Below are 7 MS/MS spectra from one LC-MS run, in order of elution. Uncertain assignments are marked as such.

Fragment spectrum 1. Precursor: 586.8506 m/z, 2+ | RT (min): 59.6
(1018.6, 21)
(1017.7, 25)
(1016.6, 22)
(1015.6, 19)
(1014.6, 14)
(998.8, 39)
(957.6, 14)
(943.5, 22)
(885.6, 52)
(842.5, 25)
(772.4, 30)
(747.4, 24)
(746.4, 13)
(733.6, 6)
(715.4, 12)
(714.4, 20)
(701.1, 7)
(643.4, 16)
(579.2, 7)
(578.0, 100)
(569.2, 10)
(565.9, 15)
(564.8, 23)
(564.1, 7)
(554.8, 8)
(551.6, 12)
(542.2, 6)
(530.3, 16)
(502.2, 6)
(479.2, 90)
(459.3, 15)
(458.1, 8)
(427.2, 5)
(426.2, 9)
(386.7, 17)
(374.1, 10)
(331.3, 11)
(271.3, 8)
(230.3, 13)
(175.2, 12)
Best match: [TMT6plex]-TQAGQGLLR
Confidence in the match: 98%
Explained peaks:
175.2,y1
271.3,y2-NH3
331.3,b1
459.3,b2
502.2,a3
530.3,b3
578.0,p-H2O²⁺
643.4,y6
714.4,y7
772.4,b6
842.5,y8
885.6,b7
998.8,b8

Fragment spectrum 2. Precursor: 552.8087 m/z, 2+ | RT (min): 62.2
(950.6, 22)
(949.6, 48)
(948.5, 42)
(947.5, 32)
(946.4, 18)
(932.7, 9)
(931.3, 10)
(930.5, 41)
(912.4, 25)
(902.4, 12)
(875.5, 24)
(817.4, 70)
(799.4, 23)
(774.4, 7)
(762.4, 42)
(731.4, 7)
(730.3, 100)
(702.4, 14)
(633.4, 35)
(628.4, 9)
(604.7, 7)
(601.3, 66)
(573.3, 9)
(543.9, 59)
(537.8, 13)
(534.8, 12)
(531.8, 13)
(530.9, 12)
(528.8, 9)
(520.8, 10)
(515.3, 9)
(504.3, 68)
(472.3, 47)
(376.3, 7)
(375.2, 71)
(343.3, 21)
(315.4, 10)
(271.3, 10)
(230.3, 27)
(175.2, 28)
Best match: [TMT6plex]-LEEESIR
Confidence in the match: 90%
Explained peaks:
175.2,y1
271.3,y2-NH3
315.4,a1
343.3,b1
375.2,y3
376.3,y3 isotope
472.3,b2
504.3,y4
543.9,p-H2O²⁺
573.3,a3
601.3,b3
633.4,y5
702.4,a4
730.3,b4
731.4,b4 isotope
762.4,y6
799.4,b5-H2O
817.4,b5
912.4,b6-H2O
930.5,b6
931.3,b6 isotope

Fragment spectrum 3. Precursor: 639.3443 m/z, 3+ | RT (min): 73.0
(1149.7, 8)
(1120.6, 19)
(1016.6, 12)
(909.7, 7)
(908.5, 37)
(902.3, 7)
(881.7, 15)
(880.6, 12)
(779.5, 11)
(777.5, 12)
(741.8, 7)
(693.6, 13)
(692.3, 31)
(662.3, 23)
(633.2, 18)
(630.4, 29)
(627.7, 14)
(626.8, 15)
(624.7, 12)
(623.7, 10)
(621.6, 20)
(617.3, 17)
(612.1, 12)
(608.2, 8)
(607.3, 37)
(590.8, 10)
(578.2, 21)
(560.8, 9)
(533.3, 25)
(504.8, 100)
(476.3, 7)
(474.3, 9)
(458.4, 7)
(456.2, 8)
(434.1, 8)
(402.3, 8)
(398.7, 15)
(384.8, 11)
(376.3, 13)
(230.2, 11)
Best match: [TMT6plex]-RGPQQPDFVEVATSR
Confidence in the match: 99%
Explained peaks:
398.7,b5²⁺
434.1,y4
504.8,b7²⁺
533.3,y5
560.8,y10²⁺
578.2,b8²⁺
624.7,y11²⁺
662.3,y6
692.3,b10²⁺
741.8,b11²⁺
777.5,b12²⁺
779.5,b5-NH3
908.5,y8
909.7,y8 isotope
1120.6,y10

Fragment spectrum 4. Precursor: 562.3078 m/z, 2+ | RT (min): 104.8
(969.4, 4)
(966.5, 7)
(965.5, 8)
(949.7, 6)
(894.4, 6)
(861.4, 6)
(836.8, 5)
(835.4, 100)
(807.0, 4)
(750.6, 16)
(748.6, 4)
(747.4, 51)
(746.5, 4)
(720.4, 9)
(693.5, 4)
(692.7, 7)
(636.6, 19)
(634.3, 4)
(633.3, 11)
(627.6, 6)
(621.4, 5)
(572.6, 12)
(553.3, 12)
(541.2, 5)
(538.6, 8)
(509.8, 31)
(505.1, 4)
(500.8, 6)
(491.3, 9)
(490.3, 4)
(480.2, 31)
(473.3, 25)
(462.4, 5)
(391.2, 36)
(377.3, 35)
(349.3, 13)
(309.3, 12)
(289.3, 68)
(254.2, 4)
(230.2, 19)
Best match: [TMT6plex]-FPFVDGGR
Confidence in the match: 70%
Explained peaks:
289.3,y3
349.3,a1
377.3,b1
553.3,p-H2O²⁺
621.4,b3
633.3,y6-NH3
634.3,y6-NH3 isotope
720.4,b4
747.4,y7
748.6,y7 isotope
835.4,b5
949.7,b7

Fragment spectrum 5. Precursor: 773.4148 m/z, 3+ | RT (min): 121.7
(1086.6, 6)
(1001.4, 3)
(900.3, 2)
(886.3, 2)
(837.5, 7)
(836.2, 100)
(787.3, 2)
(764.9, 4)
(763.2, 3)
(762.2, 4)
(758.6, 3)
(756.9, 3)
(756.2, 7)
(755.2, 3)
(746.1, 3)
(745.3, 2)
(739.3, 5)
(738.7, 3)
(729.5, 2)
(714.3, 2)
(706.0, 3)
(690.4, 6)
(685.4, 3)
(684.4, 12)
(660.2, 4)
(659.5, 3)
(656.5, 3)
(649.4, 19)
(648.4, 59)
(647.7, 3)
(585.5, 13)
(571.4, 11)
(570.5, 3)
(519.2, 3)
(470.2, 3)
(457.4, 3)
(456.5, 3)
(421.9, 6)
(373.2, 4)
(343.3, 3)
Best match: [TMT6plex]-VGYVPPPPPLADDGEPAELR
Confidence in the match: 90%
Explained peaks:
585.5,y5
648.4,b4
649.4,b4 isotope
659.5,b11²⁺
690.4,y13²⁺
714.3,y6
745.3,b5
836.2,y16²⁺
886.3,y8
1001.4,y9

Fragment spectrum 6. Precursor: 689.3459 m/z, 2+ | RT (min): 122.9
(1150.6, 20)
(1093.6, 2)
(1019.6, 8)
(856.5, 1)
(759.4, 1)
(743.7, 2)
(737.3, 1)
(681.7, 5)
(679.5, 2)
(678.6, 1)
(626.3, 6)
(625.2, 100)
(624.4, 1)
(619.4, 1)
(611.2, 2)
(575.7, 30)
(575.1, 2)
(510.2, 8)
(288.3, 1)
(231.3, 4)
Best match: no reliable match

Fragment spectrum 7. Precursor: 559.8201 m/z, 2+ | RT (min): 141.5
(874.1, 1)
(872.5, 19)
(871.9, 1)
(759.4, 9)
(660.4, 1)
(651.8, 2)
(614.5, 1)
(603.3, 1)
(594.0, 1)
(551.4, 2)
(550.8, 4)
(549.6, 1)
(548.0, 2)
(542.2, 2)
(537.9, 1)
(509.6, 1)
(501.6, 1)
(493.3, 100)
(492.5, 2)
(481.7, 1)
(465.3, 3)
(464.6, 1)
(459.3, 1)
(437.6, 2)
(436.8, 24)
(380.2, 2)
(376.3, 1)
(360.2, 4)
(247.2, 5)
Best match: [TMT6plex]-MVEAVLLD
Confidence in the match: 75%
Explained peaks:
247.2,y2
360.2,y3
550.8,p-H2O²⁺
660.4,b4
759.4,b5
872.5,b6

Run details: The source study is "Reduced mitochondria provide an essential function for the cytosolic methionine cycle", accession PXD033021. The sample material stems from Paratrimastix pyriformis. Conditions of this sample: material: cells; tmt channels: differential centrifugation subcellular fractions (LOPIT). Peptides were produced with trypsin as the protease. MS instrument: Orbitrap Fusion | fragmentation: CID. Fragment masses are of low resolution, good to about 0.5 m/z.